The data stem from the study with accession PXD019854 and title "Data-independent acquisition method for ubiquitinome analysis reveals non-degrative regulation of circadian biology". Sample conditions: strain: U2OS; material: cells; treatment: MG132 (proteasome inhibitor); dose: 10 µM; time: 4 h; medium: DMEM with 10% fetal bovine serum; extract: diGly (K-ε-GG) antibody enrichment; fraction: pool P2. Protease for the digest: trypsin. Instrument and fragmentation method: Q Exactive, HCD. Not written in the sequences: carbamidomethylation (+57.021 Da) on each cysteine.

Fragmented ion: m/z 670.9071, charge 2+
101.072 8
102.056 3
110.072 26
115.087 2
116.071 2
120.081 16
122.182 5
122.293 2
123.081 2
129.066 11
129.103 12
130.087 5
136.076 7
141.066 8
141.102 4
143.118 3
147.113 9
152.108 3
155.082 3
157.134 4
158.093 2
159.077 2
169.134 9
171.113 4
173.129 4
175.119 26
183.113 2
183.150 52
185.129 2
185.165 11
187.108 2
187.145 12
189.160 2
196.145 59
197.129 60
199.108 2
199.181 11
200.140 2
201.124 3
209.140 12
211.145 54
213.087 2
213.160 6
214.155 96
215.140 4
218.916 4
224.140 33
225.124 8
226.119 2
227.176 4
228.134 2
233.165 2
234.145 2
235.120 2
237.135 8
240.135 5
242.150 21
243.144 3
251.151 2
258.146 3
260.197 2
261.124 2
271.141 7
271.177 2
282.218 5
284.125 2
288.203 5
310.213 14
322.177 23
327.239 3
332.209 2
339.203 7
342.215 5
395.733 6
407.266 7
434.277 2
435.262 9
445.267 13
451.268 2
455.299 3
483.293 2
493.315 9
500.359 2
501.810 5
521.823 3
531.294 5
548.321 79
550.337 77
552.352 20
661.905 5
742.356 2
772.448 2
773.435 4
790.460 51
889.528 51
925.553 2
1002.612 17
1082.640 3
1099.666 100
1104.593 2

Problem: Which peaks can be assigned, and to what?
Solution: 175.12: y1+, 288.20: y2+, 451.27: y3+, 548.32: y4+, 790.46: y5+, 395.73: y5++, 889.53: y6+, 445.27: y6++, 1002.61: y7+, 501.81: y7++, 1099.67: y8+, 550.34: y8++, 242.15: b2+, 339.20: b3+, 158.09: y1-NH3+, 271.18: y2-NH3+, 531.29: y4-NH3+, 773.44: y5-NH3+, 1082.64: y8-NH3+, 224.14: b2-H2O+, 225.12: b2-NH3+, 322.18: b3-NH3+, 434.28: b4-H2O+, 435.26: b4-NH3+, 101.07: a1+, 214.16: a2+, 661.91: precursor-H2O++, 183.15: internal LP-CO, 185.17: internal LV-CO, 211.15: internal LP, 213.16: internal LV, 261.12: internal PY, 310.21: internal PLV, 342.22: internal VK(gg), 455.30: internal LVK(gg), 552.35: internal PLVK(gg), 136.08: imm. Y

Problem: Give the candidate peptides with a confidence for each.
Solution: QLPLVK(gg)PYLR - 99%